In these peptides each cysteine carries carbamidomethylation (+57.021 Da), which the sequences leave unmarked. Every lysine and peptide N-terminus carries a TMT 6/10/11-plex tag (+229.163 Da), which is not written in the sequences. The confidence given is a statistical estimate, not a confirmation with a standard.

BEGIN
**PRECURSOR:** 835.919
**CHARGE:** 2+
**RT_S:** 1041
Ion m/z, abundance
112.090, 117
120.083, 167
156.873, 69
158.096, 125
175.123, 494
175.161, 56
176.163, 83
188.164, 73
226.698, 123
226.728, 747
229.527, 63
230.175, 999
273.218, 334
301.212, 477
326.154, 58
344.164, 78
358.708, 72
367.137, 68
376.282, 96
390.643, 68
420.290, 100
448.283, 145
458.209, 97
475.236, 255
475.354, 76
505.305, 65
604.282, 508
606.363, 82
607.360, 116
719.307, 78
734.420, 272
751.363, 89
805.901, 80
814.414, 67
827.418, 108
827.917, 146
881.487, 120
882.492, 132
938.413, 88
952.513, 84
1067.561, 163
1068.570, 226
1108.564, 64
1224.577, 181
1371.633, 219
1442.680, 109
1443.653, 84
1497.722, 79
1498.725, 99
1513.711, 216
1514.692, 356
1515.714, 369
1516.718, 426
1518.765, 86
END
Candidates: {"AFGTQFADENGER": "firm"}
Modifications: only the fixed ones
Molecular formula: C69[13C]4H108N19[15N]O25
Share of listed intensity explained: 53%
Bonds covered: 10 of 12
Marked peaks: 175.123 is y1+ +R | 475.236 is y4+ +NGE | 604.282 is y5+ +E | 719.307 is y6+ +D | 301.212 is b1+ +A | 448.283 is b2+ +F | 505.305 is b3+ +G | 606.363 is b4+ +T | 734.420 is b5+ +Q | 881.487 is b6+ +F | 952.513 is b7+ +A | 1067.561 is b8+ +D | 158.096 is y1-NH3+ | 344.164 is y3-NH3+ | 458.209 is y4-NH3+ | 273.218 is a1+ | 420.290 is a2+ | 827.418 is p-NH3++ | 112.090 is Imm-R-NH3 | 120.083 is Imm-F | 230.175 is cleaved tag | 827.917 is p-NH3++ isotope | 882.492 is b6+ isotope

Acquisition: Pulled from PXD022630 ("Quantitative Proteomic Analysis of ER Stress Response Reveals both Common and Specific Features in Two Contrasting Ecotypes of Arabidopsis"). The sample analysed here came from Arabidopsis thaliana. The sample: material: whole seedlings. Peptides were produced with trypsin as the protease. Spectra were acquired by HCD fragmentation; the instrument was Q Exactive.